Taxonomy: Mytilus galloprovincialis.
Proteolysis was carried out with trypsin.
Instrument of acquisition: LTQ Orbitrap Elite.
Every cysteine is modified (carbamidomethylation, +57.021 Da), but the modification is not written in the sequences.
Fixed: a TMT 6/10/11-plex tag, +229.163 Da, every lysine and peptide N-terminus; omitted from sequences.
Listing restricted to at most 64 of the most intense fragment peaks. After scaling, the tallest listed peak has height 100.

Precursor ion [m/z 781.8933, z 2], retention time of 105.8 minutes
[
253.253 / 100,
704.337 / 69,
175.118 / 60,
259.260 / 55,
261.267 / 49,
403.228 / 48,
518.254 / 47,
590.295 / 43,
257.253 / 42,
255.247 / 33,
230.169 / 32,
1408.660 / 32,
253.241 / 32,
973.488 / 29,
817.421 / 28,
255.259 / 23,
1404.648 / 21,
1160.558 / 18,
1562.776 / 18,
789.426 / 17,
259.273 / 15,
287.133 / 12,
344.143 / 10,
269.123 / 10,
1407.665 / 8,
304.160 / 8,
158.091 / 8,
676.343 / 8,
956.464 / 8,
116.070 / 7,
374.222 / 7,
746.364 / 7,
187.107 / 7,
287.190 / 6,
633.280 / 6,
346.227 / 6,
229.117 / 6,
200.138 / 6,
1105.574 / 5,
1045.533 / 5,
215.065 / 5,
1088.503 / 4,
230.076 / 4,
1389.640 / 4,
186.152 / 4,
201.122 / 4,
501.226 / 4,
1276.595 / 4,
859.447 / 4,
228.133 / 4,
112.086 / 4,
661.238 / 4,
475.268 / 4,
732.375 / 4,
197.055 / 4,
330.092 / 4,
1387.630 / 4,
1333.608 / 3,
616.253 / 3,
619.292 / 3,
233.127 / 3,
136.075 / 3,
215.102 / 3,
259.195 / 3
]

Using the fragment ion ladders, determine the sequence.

The precursor appears at m/z 781.8933 with charge 2+; its neutral mass is 1561.772 Da.

For the y series, read from the C-terminus and start from water plus a proton (19.018):
y1 175.118: +156.100 = R
y2 304.160: +129.042 = E
y3 403.228: +99.068 = V
y4 518.254: +115.026 = D
y5 633.280: +115.026 = D
y6 746.364: +113.084 = L/I
y7 859.447: +113.083 = L/I
y8 973.488: +114.041 = N
y? 1276.595: +303.107 = a stretch of undetermined residues
Step from the last y ion to MH+: 286.18 = G with the terminal +229.16

We read the b series from the N-terminus, starting from a proton (1.007):
b1 287.190: +286.183 = G with the terminal +229.16
b2 374.222: +87.032 = S
b3 475.268: +101.046 = T
b4 590.295: +115.027 = D
b5 704.337: +114.042 = N
b6 817.421: +113.084 = L/I
b8 1045.533: +228.112 = maybe D + L/I, or E + V, or M + P; order not shown
b9 1160.558: +115.025 = D
Last b -> MH+ - H2O (whole peptide): 384.21 = a stretch of undetermined residues

The spectrum is assigned to GSTDNIIDDVER, calculated mass 1561.779 Da. Note that the steps do not separate L from I.

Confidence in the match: 99%
Fragment matches: {"112.086": "immonium R-17", "158.091": "y(1)-17", "175.118": "y(1)", "187.107": "int DV-28", "200.138": "int NI-28", "201.122": "int ID-28", "215.102": "int DV", "228.133": "int NI", "229.117": "int ID", "230.076": "int DN", "230.169": "tag ion", "259.195": "a(1)", "287.133": "y(2)-17", "287.190": "b(1)", "304.160": "y(2)", "344.143": "int IDD", "346.227": "a(2)", "374.222": "b(2)", "403.228": "y(3)", "475.268": "b(3)", "501.226": "y(4)-17", "518.254": "y(4)", "590.295": "b(4)", "616.253": "y(5)-17", "633.280": "y(5)", "676.343": "a(5)", "704.337": "b(5)", "746.364": "y(6)", "789.426": "a(6)", "817.421": "b(6)", "859.447": "y(7)", "956.464": "y(8)-17", "973.488": "y(8)", "1045.533": "b(8)", "1160.558": "b(9)", "1276.595": "y(11)", "1562.776": "parent"}